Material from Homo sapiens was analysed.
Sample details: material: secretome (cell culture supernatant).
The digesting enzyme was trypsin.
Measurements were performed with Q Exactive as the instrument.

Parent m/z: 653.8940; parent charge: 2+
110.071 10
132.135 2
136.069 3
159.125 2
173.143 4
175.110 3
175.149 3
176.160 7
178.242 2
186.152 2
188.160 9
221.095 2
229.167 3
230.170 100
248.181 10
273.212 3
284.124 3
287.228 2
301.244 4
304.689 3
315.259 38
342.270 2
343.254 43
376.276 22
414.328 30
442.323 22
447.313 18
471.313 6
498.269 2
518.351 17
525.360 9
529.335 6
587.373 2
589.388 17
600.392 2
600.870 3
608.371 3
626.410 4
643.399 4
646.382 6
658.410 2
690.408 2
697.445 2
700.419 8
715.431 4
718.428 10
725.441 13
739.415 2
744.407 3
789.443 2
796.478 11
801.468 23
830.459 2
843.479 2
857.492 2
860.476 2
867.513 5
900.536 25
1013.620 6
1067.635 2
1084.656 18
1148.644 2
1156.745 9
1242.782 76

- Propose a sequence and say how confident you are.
  [TMT6plex]-IVM[Oxidation]EAAAK[TMT6plex]
Confidence: near certain, 99%

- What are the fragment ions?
  230.170 whole tag, 315.259 a1, 343.254 b1, 376.276 y1, 414.328 a2, 442.323 b2, 447.313 y2, 518.351 y3, 525.360 b3-CH4SO, 589.388 y4, 700.419 y5-H2O, 718.428 y5, 725.441 b5-CH4SO, 789.443 b5, 796.478 b6-CH4SO, 801.468 y6-CH4SO, 860.476 b6, 867.513 b7-CH4SO, 900.536 y7-CH4SO

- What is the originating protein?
  Aldehyde dehydrogenase family 3 member A2 (ALDH3A2, P51648), residues 192 to 199.

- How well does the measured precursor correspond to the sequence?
  Calc. m/z 653.8939, error +0.2 ppm.

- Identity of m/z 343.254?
  It is b1 at m/z 343.254: the first residue (I), charge 1+.

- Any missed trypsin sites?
  Zero.